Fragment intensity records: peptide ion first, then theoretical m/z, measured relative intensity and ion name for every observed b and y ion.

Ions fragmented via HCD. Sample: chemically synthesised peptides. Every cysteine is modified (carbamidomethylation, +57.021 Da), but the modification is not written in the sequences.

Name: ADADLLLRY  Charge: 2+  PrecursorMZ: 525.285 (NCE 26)
- 182.081	190 y1
- 187.071	650 b2
- 258.108	200 b3
- 338.182	310 y2
- 339.221	20 y5(2+)
- 373.135	320 b4
- 432.253	20 y7(2+)
- 434.748	70 b8(2+)
- 451.266	710 y3
- 486.219	250 b5
- 564.350	1000 y4
- 599.304	130 b6
- 677.434	600 y5
- 712.388	20 b7
- 792.461	670 y6
- 863.499	800 y7
- 868.489	160 b8
- 978.525	170 y8

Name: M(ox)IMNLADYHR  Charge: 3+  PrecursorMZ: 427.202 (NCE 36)
- 156.593	180 y2(2+)
- 175.119	1000 y1
- 238.124	220 y3(2+)
- 261.127	210 b2
- 295.638	50 y4(2+)
- 312.178	570 y2
- 331.156	60 y5(2+)
- 392.167	100 b3
- 475.241	970 y3
- 506.210	100 b4
- 590.268	850 y4
- 619.294	60 b5
- 661.305	550 y5
- 774.389	160 y6
- 888.432	140 y7
- 1019.473	30 y8

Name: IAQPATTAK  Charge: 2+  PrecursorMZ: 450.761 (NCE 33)
- 147.113	240 y1
- 185.128	240 b2
- 218.150	90 y2
- 294.671	70 y6(2+)
- 313.187	70 b3
- 319.198	130 y3
- 420.245	190 y4
- 491.282	130 y5
- 588.335	1000 y6
- 716.394	50 y7
- 787.431	220 y8